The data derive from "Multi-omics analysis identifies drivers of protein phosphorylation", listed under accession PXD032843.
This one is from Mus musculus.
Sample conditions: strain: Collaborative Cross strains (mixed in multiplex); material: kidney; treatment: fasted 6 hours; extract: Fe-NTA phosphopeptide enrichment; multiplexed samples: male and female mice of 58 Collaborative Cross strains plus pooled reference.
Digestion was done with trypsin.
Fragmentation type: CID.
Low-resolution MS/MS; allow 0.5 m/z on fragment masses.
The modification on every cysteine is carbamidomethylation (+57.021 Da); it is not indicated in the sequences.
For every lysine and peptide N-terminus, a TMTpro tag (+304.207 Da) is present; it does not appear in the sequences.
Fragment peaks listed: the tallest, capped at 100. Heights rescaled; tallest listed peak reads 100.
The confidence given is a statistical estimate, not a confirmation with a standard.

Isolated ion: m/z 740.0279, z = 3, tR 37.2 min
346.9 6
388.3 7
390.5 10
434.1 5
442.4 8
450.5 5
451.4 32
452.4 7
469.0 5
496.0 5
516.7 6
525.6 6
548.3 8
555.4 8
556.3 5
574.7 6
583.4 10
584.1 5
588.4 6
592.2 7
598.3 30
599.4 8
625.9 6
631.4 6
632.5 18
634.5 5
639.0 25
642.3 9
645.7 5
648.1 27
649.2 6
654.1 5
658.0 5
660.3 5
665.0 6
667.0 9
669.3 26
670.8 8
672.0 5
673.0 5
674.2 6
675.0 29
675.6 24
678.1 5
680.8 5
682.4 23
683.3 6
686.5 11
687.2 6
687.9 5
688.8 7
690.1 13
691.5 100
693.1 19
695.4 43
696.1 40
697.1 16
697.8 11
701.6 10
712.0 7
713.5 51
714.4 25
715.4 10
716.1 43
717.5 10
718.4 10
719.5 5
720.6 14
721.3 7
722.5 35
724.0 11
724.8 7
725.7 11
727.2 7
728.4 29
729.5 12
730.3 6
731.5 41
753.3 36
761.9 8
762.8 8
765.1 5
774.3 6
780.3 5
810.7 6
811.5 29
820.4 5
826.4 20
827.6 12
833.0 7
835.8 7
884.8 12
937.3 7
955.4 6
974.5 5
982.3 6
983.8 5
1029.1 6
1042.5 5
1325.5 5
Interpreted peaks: 451.4: y1 +K | 598.3: y2 +F | 713.5: y3 +D | 826.4: y4 +I | 955.4: y5 +E | 720.6: y9++ | 555.4: b2 +HI | 390.5: b4++ +HS | 632.5: b8++ | 753.3: b10++ +EI | 884.8: b12++ +DF | 695.4: y3-H2O | 583.4: b8-H3PO4++ | 648.1: b9-H3PO4++ | 761.9: b11-H3PO4++ | 452.4: y1 13C | 599.4: y2 13C | 714.4: y3 13C | 827.6: y4 13C
Leading candidate: HIHSSS(+79.97)DDEIDFK
Confidence: more likely than not, 65%
Other possibilities: HIHSS(+79.97)SDDEIDFK - less likely, 35%
Localization is not certain.
Precursor neutral mass: 2217.062 Da